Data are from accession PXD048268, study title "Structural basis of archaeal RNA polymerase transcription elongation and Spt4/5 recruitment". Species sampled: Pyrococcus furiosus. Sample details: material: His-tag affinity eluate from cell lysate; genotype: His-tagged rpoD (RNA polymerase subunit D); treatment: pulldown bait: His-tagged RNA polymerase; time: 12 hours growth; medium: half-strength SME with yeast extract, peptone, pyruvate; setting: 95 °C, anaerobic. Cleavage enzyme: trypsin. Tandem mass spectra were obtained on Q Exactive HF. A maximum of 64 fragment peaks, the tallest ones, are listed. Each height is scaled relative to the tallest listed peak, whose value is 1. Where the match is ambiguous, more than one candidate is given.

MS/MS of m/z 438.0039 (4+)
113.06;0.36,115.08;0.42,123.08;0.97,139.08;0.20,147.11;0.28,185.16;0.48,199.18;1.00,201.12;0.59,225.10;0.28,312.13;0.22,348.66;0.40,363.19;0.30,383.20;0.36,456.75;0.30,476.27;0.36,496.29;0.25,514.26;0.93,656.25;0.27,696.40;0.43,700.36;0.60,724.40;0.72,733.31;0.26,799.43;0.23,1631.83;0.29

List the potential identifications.
DLREPLIIVSHLSEK
Reliability: secure, 99%
Runners-up: none in contention

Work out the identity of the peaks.
147.11 is y1; 363.19 is y3; 476.27 is y4; 700.36 is y6; 799.43 is y7; 514.26 is b4; 724.40 is b6; 201.12 is a2; 696.40 is a6; 496.29 is int(LREP)